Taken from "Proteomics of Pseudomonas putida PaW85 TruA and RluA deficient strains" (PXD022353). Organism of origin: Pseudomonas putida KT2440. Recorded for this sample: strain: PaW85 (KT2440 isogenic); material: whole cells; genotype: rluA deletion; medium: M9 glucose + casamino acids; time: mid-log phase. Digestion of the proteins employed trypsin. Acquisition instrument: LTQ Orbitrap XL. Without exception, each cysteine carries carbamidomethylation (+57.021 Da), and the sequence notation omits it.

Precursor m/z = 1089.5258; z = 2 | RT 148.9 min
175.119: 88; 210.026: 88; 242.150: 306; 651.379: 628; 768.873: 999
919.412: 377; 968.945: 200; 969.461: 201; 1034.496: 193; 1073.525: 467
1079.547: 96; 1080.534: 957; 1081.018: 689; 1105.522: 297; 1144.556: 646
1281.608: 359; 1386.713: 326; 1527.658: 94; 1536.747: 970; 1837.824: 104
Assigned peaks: 175.119 (y1 +R); 651.379 (y5); 1073.525 (y9); 1144.556 (y10 +A); 1281.608 (y11 +H); 1536.747 (y14 +GPT); 768.873 (y14++); 1837.824 (y17 +GED); 919.412 (y17++); 968.945 (y18++ +V); 242.150 (b3 +AGL); 1034.496 (b11); 1105.522 (b12 +A); 1527.658 (b16); 1080.534 (prec-H2O++); 1081.018 (prec-NH3++)
Possible peptides:
1. AGLVGEDGPTHAGSYDLSYLR (90%)
Mods: none | Chemical formula: C95H144N26O33 | Error: -0.9 ppm | Share of listed intensity explained: 91% | Protein: 1-deoxy-D-xylulose-5-phosphate synthase (dxs, Q88QG7) | Position in protein: 428-448 | Observed mass: 2177.037 Da